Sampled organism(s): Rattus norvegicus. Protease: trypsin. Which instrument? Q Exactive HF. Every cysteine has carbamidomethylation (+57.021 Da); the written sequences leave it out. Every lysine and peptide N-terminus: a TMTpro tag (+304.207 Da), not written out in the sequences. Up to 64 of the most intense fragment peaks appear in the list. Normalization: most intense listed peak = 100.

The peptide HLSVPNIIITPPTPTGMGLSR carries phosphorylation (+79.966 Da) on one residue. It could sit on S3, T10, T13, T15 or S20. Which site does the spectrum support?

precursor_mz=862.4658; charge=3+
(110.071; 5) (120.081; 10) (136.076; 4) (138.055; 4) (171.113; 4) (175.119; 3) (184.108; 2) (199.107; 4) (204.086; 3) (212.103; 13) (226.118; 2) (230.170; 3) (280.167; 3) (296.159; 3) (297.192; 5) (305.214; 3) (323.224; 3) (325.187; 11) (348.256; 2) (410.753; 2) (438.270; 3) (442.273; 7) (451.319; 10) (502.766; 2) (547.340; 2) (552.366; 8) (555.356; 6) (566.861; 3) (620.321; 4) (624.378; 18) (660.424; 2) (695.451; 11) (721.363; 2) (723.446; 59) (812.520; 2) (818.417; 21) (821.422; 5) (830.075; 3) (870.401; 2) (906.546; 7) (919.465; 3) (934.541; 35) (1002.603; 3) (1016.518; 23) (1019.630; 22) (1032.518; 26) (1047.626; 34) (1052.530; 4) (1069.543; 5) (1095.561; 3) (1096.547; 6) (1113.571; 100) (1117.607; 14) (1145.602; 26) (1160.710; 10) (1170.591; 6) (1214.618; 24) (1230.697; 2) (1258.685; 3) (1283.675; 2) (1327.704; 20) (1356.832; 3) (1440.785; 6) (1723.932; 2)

A modification at S3 accounts for b6+ at 1032.518, b7+ at 1145.602 and y12+ at 1214.618, whereas one at T10 does not. On the basis of b6+ at 1032.518, y11+ at 1113.571 and b7+ at 1145.602, the site that fits is S3, not T13. Modification at S3 explains b6+ at 1032.518, y11+ at 1113.571 and b7+ at 1145.602; modification at T15 does not. Modification site S3, peptide HLS[Phospho]VPNIIITPPTPTGMGLSR.

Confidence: very high
Marked peaks: 175.119 y1+, 620.321 y6+, 721.363 y7+, 818.417 y8+, 919.465 y9+, 1016.518 y10+, 1113.571 y11+, 1214.618 y12+, 1327.704 y13+, 1440.785 y14+, 442.273 b1+, 555.356 b2+, 821.422 b4+, 1032.518 b6+, 1145.602 b7+, 1258.685 b8+, 1095.561 y11-H2O+, 1096.547 y11-NH3+, 624.378 b3-H3PO4+, 723.446 b4-H3PO4+, 410.753 b5-H3PO4++, 934.541 b6-H3PO4+, 1047.626 b7-H3PO4+, 1160.710 b8-H3PO4+, 1117.607 a7+, 1230.697 a8+, 171.113 int. GL, 184.108 int. PN-CO, 199.107 int. TP, 212.103 int. PN, 296.159 int. TPP, 325.187 int. PNI, 438.270 int. PNII, 110.071 imm. H, 305.214 whole tag